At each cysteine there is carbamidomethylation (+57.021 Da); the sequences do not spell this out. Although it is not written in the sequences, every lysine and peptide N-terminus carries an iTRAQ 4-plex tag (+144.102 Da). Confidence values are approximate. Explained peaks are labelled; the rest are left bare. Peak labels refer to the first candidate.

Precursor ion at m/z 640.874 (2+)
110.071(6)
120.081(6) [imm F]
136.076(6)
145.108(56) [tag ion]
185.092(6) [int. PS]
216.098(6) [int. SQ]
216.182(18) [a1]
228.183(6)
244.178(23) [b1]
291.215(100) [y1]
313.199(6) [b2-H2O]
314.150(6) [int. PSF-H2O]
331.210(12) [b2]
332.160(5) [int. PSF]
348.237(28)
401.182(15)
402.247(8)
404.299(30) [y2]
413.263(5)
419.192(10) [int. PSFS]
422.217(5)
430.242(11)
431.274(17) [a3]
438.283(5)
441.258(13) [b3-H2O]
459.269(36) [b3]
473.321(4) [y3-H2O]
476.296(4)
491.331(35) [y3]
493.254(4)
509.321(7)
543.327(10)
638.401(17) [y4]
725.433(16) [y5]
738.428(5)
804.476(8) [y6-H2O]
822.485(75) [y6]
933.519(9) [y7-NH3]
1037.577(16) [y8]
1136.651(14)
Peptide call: VSQPSFSIK (secure)
Mods: only the fixed ones | Formula: C53[13C]6H97N13[15N]2O16 | Monoisotopic mass: 1279.7380 Da | Cleavages seen: 8 of 8 | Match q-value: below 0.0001 | From protein: Ciliary microtubule associated protein 1A (Cimap1a, Q920N1) | Taxon: Mus musculus

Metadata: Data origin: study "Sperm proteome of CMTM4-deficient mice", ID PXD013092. Sample origin: Mus musculus. Conditions of this sample: material: sperm; itraq mix: Cmtm4 knockout and wild type. The protease here was trypsin. Note that the instrument was Q Exactive.